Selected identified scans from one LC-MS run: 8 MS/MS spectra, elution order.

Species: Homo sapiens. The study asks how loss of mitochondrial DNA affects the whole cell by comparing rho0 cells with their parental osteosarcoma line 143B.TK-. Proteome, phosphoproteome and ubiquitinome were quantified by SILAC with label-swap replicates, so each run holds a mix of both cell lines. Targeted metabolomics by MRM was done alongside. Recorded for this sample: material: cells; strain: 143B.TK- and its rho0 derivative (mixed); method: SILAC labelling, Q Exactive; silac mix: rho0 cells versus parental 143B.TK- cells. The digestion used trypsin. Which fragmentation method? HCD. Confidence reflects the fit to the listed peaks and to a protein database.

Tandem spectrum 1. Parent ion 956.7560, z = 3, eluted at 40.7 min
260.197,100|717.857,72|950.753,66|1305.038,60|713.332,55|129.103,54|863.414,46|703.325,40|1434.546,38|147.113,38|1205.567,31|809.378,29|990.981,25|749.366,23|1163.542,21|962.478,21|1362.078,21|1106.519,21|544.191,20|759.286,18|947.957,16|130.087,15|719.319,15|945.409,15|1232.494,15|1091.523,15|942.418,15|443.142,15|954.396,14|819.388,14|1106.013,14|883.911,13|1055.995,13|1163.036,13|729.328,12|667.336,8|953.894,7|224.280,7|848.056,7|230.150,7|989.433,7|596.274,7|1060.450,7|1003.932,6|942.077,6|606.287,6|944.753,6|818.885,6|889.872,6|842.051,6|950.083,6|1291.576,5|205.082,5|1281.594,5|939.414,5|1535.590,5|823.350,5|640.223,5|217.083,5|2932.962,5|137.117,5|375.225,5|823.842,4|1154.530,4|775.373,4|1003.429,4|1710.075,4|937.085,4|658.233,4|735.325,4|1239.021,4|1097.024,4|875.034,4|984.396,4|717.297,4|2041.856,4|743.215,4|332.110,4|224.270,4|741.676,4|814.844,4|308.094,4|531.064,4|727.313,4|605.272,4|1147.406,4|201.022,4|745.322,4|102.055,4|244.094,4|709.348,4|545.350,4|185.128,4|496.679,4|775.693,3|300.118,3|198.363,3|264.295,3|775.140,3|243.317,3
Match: [Gln->pyro-Glu]-QSEDTNTESKESDTKNEVNGTSEDIK (secure, 99%)
Assigned peaks: 102.06 -> immonium E, 129.10 -> y1-H2O, 130.09 -> y1-NH3, 147.11 -> y1, 217.08 -> int(SE), 230.15 -> int(TK), 244.09 -> int(NE), 260.20 -> y2, 300.12 -> a3, 332.11 -> int(SED), 375.23 -> y3, 443.14 -> b4, 544.19 -> b5, 640.22 -> b6-H2O, 658.23 -> b6, 667.34 -> y12^2, 709.35 -> y13-NH3^2, 717.86 -> y13^2, 749.37 -> y7, 759.29 -> b7, 775.37 -> y14^2, 818.89 -> y15^2, 823.35 -> b15-H2O^2, 823.84 -> b15-NH3^2, 863.41 -> y8, 950.75 -> p-H2O^3, 953.89 -> b17^2, 954.40 -> b17^2 13C, 962.48 -> y9, 990.98 -> y18^2, 1003.43 -> b18^2, 1003.93 -> b18^2 13C, 1060.45 -> b19^2, 1091.52 -> y10, 1097.02 -> y20-H2O^2, 1106.01 -> y20^2, 1106.52 -> y20^2 13C, 1154.53 -> y21-NH3^2, 1163.04 -> y21^2, 1163.54 -> y21^2 13C, 1205.57 -> y11, 1232.49 -> b11, 1239.02 -> b23-NH3^2, 1305.04 -> b24^2, 1434.55 -> b13, 1535.59 -> b14

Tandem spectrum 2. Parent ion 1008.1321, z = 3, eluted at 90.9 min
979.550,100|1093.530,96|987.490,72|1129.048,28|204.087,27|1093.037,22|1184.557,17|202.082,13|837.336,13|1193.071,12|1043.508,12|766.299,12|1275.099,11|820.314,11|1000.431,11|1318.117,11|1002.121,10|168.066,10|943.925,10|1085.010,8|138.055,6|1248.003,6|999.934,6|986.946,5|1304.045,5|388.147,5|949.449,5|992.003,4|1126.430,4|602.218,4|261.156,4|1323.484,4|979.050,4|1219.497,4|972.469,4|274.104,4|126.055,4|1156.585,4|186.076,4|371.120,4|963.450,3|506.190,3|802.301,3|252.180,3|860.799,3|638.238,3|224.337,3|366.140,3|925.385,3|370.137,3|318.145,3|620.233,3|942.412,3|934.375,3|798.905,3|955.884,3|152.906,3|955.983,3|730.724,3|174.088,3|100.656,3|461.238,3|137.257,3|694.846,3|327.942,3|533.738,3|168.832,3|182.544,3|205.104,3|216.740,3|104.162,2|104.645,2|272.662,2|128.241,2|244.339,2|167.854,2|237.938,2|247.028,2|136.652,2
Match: NSGESYQAPDPGNGSIQRPYQDTVAENK (probable, 90%)
Assigned peaks: 174.09 -> a2, 202.08 -> b2, 261.16 -> y2, 274.10 -> int(SGE), 370.14 -> b4-H2O, 371.12 -> b4-NH3, 388.15 -> b4, 461.24 -> y4, 620.23 -> b6-H2O, 638.24 -> b6, 766.30 -> b7, 820.31 -> b8-NH3, 837.34 -> b8, 934.38 -> b9, 987.49 -> y18^2, 1002.12 -> p-H2O^3, 1085.01 -> y20-NH3^2, 1093.53 -> y20^2, 1129.05 -> y21^2, 1184.56 -> y22-NH3^2, 1193.07 -> y22^2, 1318.12 -> y24^2

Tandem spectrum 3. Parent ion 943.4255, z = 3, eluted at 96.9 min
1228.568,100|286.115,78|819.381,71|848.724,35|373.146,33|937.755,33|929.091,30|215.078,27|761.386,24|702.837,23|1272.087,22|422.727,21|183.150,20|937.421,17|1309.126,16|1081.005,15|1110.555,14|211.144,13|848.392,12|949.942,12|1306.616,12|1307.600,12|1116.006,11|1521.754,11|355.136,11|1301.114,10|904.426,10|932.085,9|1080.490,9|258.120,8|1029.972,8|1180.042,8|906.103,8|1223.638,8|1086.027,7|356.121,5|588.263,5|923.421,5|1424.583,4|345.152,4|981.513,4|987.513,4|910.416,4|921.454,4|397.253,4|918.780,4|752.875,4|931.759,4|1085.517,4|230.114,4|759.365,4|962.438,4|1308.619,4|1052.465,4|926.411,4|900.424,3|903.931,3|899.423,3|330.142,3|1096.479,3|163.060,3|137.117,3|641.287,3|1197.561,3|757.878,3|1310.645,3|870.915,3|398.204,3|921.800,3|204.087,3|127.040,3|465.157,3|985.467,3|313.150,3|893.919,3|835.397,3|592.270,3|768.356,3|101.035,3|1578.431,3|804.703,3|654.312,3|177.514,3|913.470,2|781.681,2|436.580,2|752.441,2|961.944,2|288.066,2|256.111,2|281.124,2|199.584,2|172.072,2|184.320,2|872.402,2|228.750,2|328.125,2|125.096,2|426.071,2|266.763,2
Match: [Carbamyl]-GNASPGAATHDSLSDYGPQDSRPTPMR (probable, 90%)
Assigned peaks: 101.04 -> b1, 215.08 -> b2, 258.12 -> a3, 286.12 -> b3, 313.15 -> int(ASPG), 345.15 -> a4, 355.14 -> b4-H2O, 356.12 -> b4-NH3, 373.15 -> b4, 398.20 -> int(PGAAT), 422.73 -> y7^2, 702.84 -> y12^2, 848.39 -> y24^3, 848.72 -> y24^3 13C, 903.93 -> y16^2, 926.41 -> b19-H2O^2, 937.42 -> p-H2O^3, 937.76 -> p-NH3^3, 1029.97 -> y18^2, 1080.49 -> y19^2, 1116.01 -> y20^2, 1180.04 -> y22^2, 1228.57 -> y23^2, 1272.09 -> y24^2, 1307.60 -> y25^2

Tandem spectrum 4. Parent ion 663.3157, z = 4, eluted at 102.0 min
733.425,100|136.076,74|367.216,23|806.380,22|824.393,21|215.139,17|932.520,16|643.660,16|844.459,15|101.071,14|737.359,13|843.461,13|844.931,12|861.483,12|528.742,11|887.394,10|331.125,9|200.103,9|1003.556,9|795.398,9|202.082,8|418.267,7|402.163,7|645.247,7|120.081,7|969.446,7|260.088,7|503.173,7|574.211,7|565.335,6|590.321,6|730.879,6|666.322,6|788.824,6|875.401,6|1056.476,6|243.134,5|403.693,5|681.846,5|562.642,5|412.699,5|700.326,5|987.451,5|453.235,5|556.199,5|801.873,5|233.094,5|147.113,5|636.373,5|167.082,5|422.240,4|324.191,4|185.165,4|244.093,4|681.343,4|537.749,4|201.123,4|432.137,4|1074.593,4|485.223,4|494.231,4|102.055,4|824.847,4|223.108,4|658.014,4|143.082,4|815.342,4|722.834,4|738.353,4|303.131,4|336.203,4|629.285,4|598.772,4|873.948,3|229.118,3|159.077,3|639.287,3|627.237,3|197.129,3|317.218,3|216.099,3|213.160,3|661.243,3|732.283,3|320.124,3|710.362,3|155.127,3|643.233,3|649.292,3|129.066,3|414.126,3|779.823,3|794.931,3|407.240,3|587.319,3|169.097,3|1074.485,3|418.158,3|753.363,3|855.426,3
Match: VVHASGDASYSAGDSGDAAAQPAFTGIK (secure, 99%)
Assigned peaks: 101.07 -> immonium Q, 120.08 -> immonium F, 129.07 -> int(AG), 136.08 -> immonium Y, 143.08 -> int(AA), 147.11 -> y1, 159.08 -> int(AS), 169.10 -> int(PA), 200.10 -> int(AQ), 201.12 -> y4-NH3^2, 216.10 -> int(ASG), 244.09 -> int(GDA), 260.09 -> int(SGD), 317.22 -> y3, 331.13 -> int(ASGD), 336.20 -> b3, 367.22 -> y7^2, 403.69 -> b9-H2O^2, 407.24 -> b4, 412.70 -> b9^2, 418.27 -> y4, 422.24 -> y8-H2O^2, 485.22 -> b10-H2O^2, 494.23 -> b10^2, 528.74 -> b11-H2O^2, 537.75 -> b11^2, 565.34 -> y5, 587.32 -> int(PAFTGI), 636.37 -> y6, 666.32 -> b7, 733.43 -> y7, 737.36 -> b8, 753.36 -> y16^2, 779.82 -> b17-H2O^2, 788.82 -> b17^2, 806.38 -> b9-H2O, 815.34 -> b18-H2O^2, 824.39 -> b9, 844.46 -> y8-NH3, 861.48 -> y8, 932.52 -> y9, 969.45 -> b10-H2O, 987.45 -> b10, 1003.56 -> y10, 1056.48 -> b11-H2O, 1074.49 -> b11, 1074.59 -> y11

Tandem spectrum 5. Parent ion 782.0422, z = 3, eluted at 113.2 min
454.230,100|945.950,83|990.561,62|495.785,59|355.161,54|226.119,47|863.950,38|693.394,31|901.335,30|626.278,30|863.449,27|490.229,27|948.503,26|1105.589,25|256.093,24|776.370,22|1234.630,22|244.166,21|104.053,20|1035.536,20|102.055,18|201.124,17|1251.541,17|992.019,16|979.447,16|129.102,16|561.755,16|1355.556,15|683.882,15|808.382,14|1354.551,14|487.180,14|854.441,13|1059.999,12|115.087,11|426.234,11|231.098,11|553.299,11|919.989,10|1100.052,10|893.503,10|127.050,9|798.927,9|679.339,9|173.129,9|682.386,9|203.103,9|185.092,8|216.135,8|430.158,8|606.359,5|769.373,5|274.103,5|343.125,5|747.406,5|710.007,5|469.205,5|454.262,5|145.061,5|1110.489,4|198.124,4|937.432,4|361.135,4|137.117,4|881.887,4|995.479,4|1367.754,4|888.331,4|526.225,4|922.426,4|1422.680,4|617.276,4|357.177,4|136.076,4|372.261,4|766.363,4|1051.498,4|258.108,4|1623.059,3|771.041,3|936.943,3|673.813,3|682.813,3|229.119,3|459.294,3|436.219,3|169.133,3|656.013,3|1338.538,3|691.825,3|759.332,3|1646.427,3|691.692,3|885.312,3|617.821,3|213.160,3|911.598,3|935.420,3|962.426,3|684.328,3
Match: PQEVPQENGMEDPSISFSKPK (secure, 99%)
Assigned peaks: 102.06 -> immonium E, 104.05 -> immonium M, 129.10 -> y1-H2O, 173.13 -> int(SI-CO), 185.09 -> int(PS), 198.12 -> a2, 201.12 -> int(SI), 216.14 -> int(SK), 226.12 -> b2, 229.12 -> int(EV), 244.17 -> y2, 258.11 -> int(QE), 355.16 -> b3, 357.18 -> int(QEV), 372.26 -> y3, 426.23 -> a4, 436.22 -> b4-H2O, 454.23 -> b4, 459.29 -> y4, 469.21 -> int(PQEN), 495.79 -> y9^2, 526.23 -> int(PQENG), 553.30 -> y10^2, 606.36 -> y5, 617.82 -> y11^2, 679.34 -> b6, 693.39 -> y6, 776.37 -> p-NH3^3, 808.38 -> b7, 893.50 -> y8, 922.43 -> b8, 936.94 -> y17-H2O^2, 937.43 -> y17-NH3^2, 945.95 -> y17^2, 962.43 -> b9-NH3, 979.45 -> b9, 990.56 -> y9, 995.48 -> y18^2, 1051.50 -> y19-NH3^2, 1060.00 -> y19^2, 1105.59 -> y10, 1110.49 -> b10, 1234.63 -> y11, 1354.55 -> b12, 1355.56 -> b12 13C, 1422.68 -> y13

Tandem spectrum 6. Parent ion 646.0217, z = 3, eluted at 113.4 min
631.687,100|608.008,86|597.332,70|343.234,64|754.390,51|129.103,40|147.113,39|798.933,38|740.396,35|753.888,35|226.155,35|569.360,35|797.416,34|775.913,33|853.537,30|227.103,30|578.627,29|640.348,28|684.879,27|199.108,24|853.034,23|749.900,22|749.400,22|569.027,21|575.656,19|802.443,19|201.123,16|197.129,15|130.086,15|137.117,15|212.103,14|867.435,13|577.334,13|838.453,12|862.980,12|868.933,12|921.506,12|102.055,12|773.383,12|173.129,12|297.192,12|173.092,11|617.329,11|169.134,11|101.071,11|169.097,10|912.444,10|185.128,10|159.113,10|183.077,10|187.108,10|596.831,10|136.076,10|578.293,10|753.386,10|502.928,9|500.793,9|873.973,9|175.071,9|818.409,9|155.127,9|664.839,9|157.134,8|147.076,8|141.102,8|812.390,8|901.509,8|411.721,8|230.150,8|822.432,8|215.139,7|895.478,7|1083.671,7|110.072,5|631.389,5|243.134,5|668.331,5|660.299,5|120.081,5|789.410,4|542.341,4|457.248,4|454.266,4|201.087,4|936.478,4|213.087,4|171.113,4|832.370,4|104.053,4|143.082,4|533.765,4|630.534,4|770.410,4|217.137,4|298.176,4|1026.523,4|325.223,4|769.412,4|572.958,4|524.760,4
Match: [Carbamyl]-APKVEPVGDVVSTRDPVK (secure, 99%)
Assigned peaks: 102.06 -> immonium E, 129.10 -> y1-H2O, 130.09 -> y1-NH3, 147.11 -> y1, 212.10 -> b2, 325.22 -> y3-H2O, 343.23 -> y3, 454.27 -> int(PKVE), 500.79 -> y9^2, 575.66 -> y16^3, 597.33 -> y5-NH3, 608.01 -> y17^3, 640.35 -> p-NH3^3, 684.88 -> y13^2, 740.40 -> y14-H2O^2, 749.40 -> y14^2, 749.90 -> y14^2 13C, 797.42 -> b15^2, 798.93 -> y15^2, 802.44 -> y7, 862.98 -> y16^2, 895.48 -> b17^2, 901.51 -> y8, 936.48 -> b9

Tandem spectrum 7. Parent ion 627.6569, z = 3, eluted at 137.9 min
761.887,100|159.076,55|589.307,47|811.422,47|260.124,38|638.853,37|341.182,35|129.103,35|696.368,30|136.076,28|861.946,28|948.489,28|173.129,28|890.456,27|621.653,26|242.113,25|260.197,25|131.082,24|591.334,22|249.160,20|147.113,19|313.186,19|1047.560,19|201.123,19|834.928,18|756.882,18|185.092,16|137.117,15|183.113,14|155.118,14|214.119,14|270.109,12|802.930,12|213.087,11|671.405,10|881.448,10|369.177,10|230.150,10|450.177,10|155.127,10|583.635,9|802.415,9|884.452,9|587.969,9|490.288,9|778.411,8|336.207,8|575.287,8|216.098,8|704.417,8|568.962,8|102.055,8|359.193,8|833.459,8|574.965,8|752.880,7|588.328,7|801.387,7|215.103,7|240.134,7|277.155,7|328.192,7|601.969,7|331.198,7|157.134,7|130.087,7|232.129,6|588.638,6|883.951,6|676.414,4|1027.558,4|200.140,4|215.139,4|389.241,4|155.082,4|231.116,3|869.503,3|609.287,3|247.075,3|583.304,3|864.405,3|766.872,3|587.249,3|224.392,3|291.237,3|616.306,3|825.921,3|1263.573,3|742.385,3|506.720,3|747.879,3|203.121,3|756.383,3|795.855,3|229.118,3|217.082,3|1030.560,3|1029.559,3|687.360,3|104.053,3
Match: TGTVMDTKVDELTTEIK (secure, 99%)
Assigned peaks: 102.06 -> immonium E, 104.05 -> immonium M, 129.10 -> y1-H2O, 130.09 -> y1-NH3, 131.08 -> a2, 147.11 -> y1, 159.08 -> b2, 173.13 -> int(TV-CO), 183.11 -> int(TV-H2O), 201.12 -> int(TV), 203.12 -> int(VM-CO), 215.10 -> int(VD), 215.14 -> int(LT), 217.08 -> int(DT), 230.15 -> int(TK), 231.12 -> int(VM), 232.13 -> a3, 242.11 -> b3-H2O, 247.08 -> int(MD), 260.12 -> b3, 260.20 -> y2, 331.20 -> a4, 341.18 -> b4-H2O, 359.19 -> b4, 389.24 -> y3, 490.29 -> y4, 574.97 -> y15^3, 587.25 -> b6-H2O, 588.33 -> y10^2, 591.33 -> y5, 621.65 -> p-H2O^3, 638.85 -> y11^2, 687.36 -> y12-H2O^2, 696.37 -> y12^2, 704.42 -> y6, 752.88 -> y13-H2O^2, 761.89 -> y13^2, 802.42 -> y14-H2O^2, 811.42 -> y14^2, 833.46 -> y7, 861.95 -> y15^2, 881.45 -> y16-H2O^2, 890.46 -> y16^2, 948.49 -> y8, 1047.56 -> y9

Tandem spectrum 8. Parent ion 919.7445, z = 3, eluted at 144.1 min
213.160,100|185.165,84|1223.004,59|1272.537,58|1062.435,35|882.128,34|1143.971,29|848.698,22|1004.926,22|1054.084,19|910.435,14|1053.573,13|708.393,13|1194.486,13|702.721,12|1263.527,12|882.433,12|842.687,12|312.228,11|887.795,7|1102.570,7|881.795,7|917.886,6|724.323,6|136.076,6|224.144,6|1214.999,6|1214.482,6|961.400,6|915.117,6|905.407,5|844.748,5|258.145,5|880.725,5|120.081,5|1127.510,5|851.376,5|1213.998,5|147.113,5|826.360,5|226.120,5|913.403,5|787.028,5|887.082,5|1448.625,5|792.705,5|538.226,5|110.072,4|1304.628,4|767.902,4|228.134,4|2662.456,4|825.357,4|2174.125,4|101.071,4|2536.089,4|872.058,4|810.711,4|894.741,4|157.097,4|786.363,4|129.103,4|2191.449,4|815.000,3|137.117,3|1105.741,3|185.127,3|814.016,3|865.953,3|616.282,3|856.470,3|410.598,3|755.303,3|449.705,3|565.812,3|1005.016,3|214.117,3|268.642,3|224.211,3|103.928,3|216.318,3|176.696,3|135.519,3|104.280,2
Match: LVVGTYDSSNASDSEFSDFETSRDK at M+1 (probable, 90%)
Assigned peaks: 120.08 -> immonium F, 129.10 -> y1-H2O, 136.08 -> immonium Y, 147.11 -> y1, 157.10 -> int(VG), 185.17 -> a2, 213.16 -> b2, 258.15 -> int(VGT), 312.23 -> b3, 616.28 -> y10^2, 724.32 -> y12^2, 825.36 -> y14^2, 848.70 -> y23^3, 882.43 -> y7, 913.40 -> p-H2O^3, 917.89 -> y16^2, 961.40 -> y17^2, 1004.93 -> y18^2, 1062.44 -> y19^2, 1143.97 -> y20^2, 1194.49 -> y21^2, 1214.00 -> y22-H2O^2, 1214.48 -> y22-NH3^2, 1223.00 -> y22^2, 1263.53 -> y23-H2O^2, 1272.54 -> y23^2